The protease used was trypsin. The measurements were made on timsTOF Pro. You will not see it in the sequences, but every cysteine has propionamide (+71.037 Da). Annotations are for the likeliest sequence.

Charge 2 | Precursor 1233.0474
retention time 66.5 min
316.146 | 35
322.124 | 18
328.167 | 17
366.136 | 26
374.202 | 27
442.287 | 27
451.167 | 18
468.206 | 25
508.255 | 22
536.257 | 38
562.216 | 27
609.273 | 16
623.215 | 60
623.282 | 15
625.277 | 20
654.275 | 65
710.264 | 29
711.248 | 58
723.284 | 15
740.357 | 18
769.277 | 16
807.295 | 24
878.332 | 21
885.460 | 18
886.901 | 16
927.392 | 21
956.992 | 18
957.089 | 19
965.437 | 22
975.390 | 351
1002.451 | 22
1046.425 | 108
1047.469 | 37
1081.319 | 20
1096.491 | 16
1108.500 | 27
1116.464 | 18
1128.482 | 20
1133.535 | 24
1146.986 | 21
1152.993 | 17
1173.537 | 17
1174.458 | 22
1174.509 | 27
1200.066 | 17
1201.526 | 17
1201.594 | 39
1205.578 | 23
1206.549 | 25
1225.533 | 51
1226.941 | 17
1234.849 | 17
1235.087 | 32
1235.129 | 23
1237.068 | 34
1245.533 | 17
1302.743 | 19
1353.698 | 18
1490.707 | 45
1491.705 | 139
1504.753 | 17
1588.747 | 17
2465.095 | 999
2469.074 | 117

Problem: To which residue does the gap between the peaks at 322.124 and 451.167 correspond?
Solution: Peak-to-peak difference 129.043; matches glutamate (E), residue mass 129.043.

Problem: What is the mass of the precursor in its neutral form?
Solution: 2464.080 Da, i.e. (m/z − 1.00728) × 2.

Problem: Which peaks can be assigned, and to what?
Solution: [(322.124, "y(3)"), (451.167, "y(4)"), (623.215, "y(6)"), (878.332, "y(9)"), (975.390, "y(10)"), (1046.425, "y(11)"), (1245.533, "y(13)"), (1096.491, "y(21)(2+)"), (623.282, "b(5)"), (1133.535, "b(9)"), (1490.707, "b(13)"), (2465.095, "parent"), (468.206, "int. PPASD")]

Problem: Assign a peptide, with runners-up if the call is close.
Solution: SWVYSPLHYSAQAPPASDGESDT
Certainty: 99%

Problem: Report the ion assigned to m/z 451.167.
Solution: The m/z 451.167 peak is y(4), meaning the last 4 residues (ESDT), charge 1+.

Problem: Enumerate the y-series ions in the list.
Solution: y3, y4, y6, y9, y10, y11, y13 and y21.

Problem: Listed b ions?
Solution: b5, b9 and b13.

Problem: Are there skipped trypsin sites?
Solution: Count: 0.